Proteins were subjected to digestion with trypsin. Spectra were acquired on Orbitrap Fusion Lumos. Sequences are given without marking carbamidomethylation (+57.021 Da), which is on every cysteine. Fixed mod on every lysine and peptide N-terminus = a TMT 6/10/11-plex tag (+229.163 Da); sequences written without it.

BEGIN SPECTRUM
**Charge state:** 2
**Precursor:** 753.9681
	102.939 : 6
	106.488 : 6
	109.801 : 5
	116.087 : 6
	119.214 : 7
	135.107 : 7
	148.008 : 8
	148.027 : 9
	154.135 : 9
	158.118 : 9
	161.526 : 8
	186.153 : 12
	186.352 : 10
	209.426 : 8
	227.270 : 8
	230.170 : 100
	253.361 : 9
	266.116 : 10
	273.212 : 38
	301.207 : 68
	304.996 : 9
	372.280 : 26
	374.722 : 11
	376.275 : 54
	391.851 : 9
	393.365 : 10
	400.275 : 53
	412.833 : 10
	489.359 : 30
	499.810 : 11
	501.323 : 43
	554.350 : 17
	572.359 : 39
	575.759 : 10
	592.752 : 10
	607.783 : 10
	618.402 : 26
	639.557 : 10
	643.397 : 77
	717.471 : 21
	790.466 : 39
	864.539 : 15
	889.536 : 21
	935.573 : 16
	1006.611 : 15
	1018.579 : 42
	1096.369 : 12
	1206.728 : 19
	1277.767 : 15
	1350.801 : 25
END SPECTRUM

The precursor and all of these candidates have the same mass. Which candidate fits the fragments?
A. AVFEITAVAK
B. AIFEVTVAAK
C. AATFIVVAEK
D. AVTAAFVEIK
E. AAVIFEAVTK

Candidate D. Matched b and y ions: 4 for A, 3 for B, 3 for C, 16 for D and 3 for E.

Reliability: 0.99
Fragment ions:
376.275 y1+
489.359 y2+
618.402 y3+
717.471 y4+
864.539 y5+
935.573 y6+
1006.611 y7+
1206.728 y9+
301.207 b1+
400.275 b2+
501.323 b3+
572.359 b4+
643.397 b5+
790.466 b6+
889.536 b7+
1018.579 b8+
554.350 b4-H2O+
273.212 a1+
372.280 a2+
230.170 tag ion